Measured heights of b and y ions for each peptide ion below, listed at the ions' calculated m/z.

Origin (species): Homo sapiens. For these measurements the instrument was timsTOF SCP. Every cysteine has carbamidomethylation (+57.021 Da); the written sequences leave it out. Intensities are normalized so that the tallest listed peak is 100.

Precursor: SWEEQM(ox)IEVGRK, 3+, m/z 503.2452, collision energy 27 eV
    848.47 ... 95.65 "y7"
    807.30 ... 44.92 "b6"
    701.43 ... 48.56 "y6"
    660.26 ... 37.67 "b5"
    617.81 ... 100.00 "y10 2+"
    588.35 ... 85.50 "y5"
    459.30 ... 57.96 "y4"
    424.74 ... 73.93 "y7 2+"
    303.21 ... 81.15 "y2"

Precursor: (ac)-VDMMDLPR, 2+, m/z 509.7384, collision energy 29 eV
    877.39 ... 18.69 "y7"
    762.36 ... 94.38 "y6"
    631.32 ... 100.00 "y5"
    500.28 ... 87.84 "y4"
    385.26 ... 85.99 "y3"
    272.17 ... 37.38 "y2"
    257.11 ... 77.59 "b2"

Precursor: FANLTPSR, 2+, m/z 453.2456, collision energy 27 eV
    758.42 ... 18.33 "y7"
    731.37 ... 29.76 "b7"
    687.38 ... 100.00 "y6"
    573.34 ... 58.15 "y5"
    460.25 ... 59.52 "y4"
    446.24 ... 30.79 "b4"
    359.20 ... 35.99 "y3"
    333.16 ... 34.59 "b3"
    262.15 ... 26.98 "y2"
    219.11 ... 22.14 "b2"

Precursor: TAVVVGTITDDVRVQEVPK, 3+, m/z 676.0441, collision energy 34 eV
    1285.67 ... 16.06 "y11"
    927.52 ... 60.11 "y17 2+"
    891.98 ... 31.62 "b17 2+"
    877.99 ... 78.76 "y16 2+"
    828.45 ... 99.46 "y15 2+"
    778.92 ... 100.00 "y14 2+"
    750.41 ... 53.37 "y13 2+"
    699.88 ... 69.43 "y12 2+"
    699.40 ... 29.54 "y6"
    643.34 ... 53.37 "y11 2+"
    628.37 ... 46.12 "b7"
    600.34 ... 73.05 "y5"
    592.82 ... 50.78 "y10 2+"
    477.79 ... 75.15 "y8 2+"
    472.28 ... 44.56 "y4"
    470.30 ... 60.11 "b5"
    371.23 ... 60.64 "b4"
    343.23 ... 49.73 "y3"
    272.16 ... 75.63 "b3"
    244.17 ... 52.83 "y2"

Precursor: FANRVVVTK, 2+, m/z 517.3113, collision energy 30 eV
    887.51 ... 21.78 "b8"
    886.55 ... 32.45 "y8"
    815.51 ... 19.12 "y7"
    786.46 ... 59.13 "b7"
    687.39 ... 62.65 "b6"
    588.33 ... 38.23 "b5"
    489.26 ... 100.00 "b4"
    446.30 ... 14.66 "y4"
    347.23 ... 40.45 "y3"
    248.16 ... 72.90 "y2"